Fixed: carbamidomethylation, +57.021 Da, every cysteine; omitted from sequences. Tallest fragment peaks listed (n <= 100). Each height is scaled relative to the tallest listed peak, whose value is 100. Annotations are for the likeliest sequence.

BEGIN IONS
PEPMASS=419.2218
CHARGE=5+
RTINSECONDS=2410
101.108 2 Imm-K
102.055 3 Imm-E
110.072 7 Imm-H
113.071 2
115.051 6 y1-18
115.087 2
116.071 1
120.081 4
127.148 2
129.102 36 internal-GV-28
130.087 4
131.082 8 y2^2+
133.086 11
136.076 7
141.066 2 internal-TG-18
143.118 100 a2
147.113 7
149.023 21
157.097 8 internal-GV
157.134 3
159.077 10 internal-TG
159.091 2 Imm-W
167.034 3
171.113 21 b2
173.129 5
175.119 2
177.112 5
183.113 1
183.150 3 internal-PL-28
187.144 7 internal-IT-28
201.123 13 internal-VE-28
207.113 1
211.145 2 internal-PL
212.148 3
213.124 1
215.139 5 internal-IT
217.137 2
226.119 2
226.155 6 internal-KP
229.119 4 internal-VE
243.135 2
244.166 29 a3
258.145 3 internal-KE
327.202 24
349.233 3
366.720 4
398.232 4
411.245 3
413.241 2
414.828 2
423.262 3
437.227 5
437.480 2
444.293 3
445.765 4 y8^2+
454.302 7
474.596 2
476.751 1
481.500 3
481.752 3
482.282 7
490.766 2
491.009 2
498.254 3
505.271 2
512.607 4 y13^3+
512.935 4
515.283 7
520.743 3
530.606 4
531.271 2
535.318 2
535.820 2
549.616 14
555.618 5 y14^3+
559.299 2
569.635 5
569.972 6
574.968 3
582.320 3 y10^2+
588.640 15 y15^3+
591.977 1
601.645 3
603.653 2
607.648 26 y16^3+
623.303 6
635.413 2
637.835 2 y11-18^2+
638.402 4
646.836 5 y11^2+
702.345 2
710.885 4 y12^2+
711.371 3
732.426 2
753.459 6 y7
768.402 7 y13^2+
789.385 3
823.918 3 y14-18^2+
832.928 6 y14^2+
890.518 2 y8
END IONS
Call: GITGVEDKESWHGKPLPKN
ID confidence: very strong, 99%
PTMs: none
Molecular formula: C93H146N26O29
Taxon: Homo sapiens
Residues whose order the peaks leave open: G1-I2, S10-W11, G13-P17, K18-N19

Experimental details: The sample was taken from Homo sapiens. Experimental condition: strain: Jurkat; extract: K-GG peptide immunoprecipitation; method: SILAC triple labelling (light/medium/heavy), basic reversed-phase fractionation; fraction: basic reversed-phase fraction 3. Acquired with HCD fragmentation.